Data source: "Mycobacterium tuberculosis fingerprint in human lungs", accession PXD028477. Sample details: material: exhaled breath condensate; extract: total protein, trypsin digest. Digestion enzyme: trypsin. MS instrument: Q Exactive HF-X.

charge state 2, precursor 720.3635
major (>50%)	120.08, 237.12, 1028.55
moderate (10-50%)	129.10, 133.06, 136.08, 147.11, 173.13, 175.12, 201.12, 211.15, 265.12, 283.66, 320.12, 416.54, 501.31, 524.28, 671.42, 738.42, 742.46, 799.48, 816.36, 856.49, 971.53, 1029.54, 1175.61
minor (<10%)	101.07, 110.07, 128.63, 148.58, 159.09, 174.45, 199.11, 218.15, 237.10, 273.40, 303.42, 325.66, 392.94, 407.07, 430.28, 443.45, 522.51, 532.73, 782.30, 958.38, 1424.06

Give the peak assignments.
120.08  Imm-F
136.08  Imm-Y
175.12  y1
237.12  a2
265.12  b2
320.12  int. FGD
430.28  y4
501.31  y5
671.42  y7
742.46  y8
799.48  y9
856.49  y10
971.53  y11
1028.55  y12
1175.61  y13

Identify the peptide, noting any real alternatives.
TYFGDGGAGLAAALR - fairly high, 90%

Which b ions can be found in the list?
b2.